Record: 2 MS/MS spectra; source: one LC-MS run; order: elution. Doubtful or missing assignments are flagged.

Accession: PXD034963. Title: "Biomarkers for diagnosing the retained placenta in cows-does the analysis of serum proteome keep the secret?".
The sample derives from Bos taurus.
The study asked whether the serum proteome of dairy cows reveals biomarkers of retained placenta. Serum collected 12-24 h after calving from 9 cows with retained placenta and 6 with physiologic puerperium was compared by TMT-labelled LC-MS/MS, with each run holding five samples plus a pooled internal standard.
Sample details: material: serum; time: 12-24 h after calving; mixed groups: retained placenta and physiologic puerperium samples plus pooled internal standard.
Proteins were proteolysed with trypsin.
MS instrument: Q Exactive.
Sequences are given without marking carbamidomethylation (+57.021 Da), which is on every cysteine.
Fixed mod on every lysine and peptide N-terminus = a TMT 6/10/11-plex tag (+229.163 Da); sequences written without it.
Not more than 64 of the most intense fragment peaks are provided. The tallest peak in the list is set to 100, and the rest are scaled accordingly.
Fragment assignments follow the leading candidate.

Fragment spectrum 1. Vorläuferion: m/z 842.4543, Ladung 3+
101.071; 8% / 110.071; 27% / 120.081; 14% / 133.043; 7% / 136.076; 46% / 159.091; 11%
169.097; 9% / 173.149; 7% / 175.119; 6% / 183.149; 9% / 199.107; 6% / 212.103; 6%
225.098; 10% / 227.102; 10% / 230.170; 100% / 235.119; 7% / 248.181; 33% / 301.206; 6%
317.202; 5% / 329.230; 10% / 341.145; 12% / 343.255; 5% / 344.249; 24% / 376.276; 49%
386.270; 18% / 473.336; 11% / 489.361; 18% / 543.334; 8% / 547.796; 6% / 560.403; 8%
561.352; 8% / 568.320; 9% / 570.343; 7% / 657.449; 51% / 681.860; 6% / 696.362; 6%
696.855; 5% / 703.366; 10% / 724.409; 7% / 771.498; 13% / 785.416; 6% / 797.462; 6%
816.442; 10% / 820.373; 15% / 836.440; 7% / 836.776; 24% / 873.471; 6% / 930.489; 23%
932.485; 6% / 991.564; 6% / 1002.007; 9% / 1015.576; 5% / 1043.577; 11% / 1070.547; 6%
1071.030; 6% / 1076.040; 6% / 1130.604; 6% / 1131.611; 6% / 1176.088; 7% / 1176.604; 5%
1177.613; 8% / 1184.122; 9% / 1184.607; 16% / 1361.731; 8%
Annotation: no assignments
Matches: unidentified
Measured neutral mass: 2524.341 Da

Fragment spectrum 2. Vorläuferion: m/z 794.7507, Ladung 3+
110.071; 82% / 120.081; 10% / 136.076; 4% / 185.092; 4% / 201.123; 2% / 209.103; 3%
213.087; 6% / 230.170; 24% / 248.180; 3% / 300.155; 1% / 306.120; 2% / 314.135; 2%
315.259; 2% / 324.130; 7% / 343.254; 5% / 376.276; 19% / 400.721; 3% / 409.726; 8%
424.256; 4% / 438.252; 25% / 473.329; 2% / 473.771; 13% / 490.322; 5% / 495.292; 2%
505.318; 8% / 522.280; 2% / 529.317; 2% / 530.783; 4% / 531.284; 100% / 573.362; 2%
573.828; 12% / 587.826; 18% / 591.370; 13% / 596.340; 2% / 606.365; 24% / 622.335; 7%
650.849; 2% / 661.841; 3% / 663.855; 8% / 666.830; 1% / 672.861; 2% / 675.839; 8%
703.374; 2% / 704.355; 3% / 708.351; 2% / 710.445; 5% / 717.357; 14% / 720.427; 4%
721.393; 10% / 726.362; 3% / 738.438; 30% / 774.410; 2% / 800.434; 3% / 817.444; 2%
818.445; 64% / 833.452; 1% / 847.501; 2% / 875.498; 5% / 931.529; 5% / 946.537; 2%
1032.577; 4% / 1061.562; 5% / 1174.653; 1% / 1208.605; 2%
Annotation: no assignments
Matches: no peptide assigned
Measured neutral mass: 2381.230 Da